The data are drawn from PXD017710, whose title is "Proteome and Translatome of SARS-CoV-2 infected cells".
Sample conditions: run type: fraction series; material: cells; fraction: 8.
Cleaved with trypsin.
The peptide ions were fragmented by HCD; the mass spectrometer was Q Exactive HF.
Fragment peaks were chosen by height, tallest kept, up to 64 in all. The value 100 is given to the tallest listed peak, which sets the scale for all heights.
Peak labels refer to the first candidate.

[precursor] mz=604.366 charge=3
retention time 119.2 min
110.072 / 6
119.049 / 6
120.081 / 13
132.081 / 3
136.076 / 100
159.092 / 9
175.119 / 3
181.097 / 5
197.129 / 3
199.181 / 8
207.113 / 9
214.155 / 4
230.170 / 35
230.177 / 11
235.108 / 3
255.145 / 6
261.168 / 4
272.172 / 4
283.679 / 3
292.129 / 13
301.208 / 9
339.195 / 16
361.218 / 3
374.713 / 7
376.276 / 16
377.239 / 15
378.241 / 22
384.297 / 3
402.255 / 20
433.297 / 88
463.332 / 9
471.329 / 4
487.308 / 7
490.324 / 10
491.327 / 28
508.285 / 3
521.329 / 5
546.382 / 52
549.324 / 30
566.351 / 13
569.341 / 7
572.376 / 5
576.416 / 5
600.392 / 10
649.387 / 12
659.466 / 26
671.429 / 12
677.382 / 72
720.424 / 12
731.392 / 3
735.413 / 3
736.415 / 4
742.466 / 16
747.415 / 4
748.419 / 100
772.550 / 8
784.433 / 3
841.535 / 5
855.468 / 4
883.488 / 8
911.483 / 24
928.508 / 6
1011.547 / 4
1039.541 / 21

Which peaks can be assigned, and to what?
y1 +K[+229.1629] (376.276) | y2 +G (433.297) | y3 +I (546.382) | y4 +L (659.466) | y5 +I (772.550) | b1 +[+229.1629]-A (301.208) | b2 +T (402.255) | b3 +F (549.324) | b4 +Q (677.382) | b5 +A (748.419) | b6 +Y (911.483) | b7 +Q (1039.541) | b5-NH3 (731.392) | a3 (521.329) | a4 (649.387) | a5 (720.424) | a6 (883.488) | a7 (1011.547) | internal AY-CO (207.113) | internal AY (235.108) | internal YQ (292.129) | immonium F (120.081) | immonium Y (136.076) | tag ion (230.170)

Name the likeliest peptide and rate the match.
[+229.1629]-ATFQAYQILIGK[+229.1629]
Reliability: secure, 99%

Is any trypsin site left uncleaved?
No site was missed.

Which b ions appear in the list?
b1, b2, b3, b4, b5, b6 and b7.

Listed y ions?
y1, y2, y3, y4 and y5.